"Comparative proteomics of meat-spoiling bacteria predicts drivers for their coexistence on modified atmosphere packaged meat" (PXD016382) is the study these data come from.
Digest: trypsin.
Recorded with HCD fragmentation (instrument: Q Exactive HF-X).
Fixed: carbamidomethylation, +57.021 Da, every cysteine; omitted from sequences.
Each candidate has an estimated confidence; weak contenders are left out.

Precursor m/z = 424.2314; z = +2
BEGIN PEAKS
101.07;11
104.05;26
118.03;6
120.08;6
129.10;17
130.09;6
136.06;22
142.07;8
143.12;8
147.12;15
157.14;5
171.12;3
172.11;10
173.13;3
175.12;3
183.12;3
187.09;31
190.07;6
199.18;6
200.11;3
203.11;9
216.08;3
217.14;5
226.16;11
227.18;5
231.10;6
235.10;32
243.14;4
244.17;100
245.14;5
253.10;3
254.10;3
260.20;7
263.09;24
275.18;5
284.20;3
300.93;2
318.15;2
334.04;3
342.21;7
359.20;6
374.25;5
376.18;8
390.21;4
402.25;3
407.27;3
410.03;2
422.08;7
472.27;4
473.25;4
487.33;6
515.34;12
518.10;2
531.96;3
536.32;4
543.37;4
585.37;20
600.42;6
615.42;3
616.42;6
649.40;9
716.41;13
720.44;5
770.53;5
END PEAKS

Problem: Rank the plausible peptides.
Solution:
* MMLIDPK: almost certain, 99%

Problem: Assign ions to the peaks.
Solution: 147.12 [y1]; 244.17 [y2]; 359.20 [y3]; 585.37 [y5]; 716.41 [y6]; 263.09 [b2]; 376.18 [b3]; 129.10 [y1-H2O]; 130.09 [y1-NH3]; 226.16 [y2-H2O]; 235.10 [a2]; 199.18 [internal-LI-CO]; 217.14 [internal-ML-CO]; 227.18 [internal-LI]; 245.14 [internal-ML]; 342.21 [internal-LID]; 473.25 [internal-MLID]; 104.05 [imm(M)]